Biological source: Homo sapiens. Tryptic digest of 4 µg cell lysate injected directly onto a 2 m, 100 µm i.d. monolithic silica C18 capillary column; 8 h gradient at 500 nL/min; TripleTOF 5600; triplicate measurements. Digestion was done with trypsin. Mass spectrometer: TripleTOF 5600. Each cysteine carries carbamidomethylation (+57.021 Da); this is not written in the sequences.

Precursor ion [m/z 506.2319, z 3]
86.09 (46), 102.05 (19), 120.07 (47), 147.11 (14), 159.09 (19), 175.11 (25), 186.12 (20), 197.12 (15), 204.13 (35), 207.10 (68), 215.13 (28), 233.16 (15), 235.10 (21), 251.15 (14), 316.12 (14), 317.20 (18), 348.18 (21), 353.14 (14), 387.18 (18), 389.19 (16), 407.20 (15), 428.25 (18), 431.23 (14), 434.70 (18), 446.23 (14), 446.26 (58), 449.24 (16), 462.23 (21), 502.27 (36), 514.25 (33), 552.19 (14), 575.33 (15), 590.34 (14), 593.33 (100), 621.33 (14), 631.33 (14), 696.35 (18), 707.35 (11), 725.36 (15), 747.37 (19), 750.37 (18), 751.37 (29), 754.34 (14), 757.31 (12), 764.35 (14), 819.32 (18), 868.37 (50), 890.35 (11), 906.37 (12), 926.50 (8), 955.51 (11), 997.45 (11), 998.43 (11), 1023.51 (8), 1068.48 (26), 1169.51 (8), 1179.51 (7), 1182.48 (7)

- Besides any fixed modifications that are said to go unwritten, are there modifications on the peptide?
  No, none.

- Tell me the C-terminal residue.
  Lysine, written K.

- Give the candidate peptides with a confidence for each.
  SFLTAEDCFELGK
P(correct): 0.99

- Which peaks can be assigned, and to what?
  428.25: y4-H2O; 431.23: b4-H2O; 434.70: y7 2+; 446.26: y4; 449.24: b4; 502.27: b5-H2O; 575.33: y5-H2O; 593.33: y5; 764.35: b7; 868.37: y7; 906.37: b8-H2O; 1068.48: y9; 1169.51: y10; 1182.48: b10-H2O

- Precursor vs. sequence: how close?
  Taking 506.2378 as the calculated m/z, the error equals -11.6 ppm.

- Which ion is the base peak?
  It is y5 at m/z 593.33: the last 5 residues (FELGK), charge 1+.

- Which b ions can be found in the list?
  b4 and b7.

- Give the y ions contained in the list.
  y4, y5, y7, y9 and y10.